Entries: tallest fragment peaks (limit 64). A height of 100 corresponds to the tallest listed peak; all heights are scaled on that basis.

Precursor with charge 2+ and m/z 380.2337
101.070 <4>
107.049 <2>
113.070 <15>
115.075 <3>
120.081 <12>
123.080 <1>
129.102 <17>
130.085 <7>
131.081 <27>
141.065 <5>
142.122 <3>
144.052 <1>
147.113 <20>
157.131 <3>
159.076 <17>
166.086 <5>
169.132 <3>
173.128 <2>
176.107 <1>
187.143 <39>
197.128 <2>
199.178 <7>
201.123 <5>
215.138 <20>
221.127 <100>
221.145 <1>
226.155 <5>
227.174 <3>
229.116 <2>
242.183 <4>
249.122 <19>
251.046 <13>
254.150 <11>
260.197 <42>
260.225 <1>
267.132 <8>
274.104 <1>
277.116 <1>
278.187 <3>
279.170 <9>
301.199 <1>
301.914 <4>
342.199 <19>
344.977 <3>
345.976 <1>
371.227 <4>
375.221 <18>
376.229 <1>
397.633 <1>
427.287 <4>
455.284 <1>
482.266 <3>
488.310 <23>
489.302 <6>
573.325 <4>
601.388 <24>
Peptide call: GTLIDIK
Probability: 0.99
Could also be: none found
Molecular formula: C34H62N8O11 | Backbone bonds with an ion: 5 of 6 | Neutral mass: 758.453 Da
Assigned peaks:
y2	260.197
a2	131.081
y5	601.388
y4	488.310
y1	147.113
int(LID)	342.199
y3	375.221
y1-H2O	129.102
b2	159.076
b3-H2O	254.150
y1-NH3	130.085
b2-H2O	141.065
y2-H2O	242.183
precursor-H2O^2	371.227
b5-H2O	482.266
int(LIDI)	455.284
y5^2	301.199

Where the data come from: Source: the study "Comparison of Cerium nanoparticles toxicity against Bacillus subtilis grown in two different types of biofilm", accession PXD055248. The material is from Bacillus subtilis. Sample details: strain: NCIB3610. Protein digestion was performed with trypsin. Measurements were performed with Q Exactive as the instrument.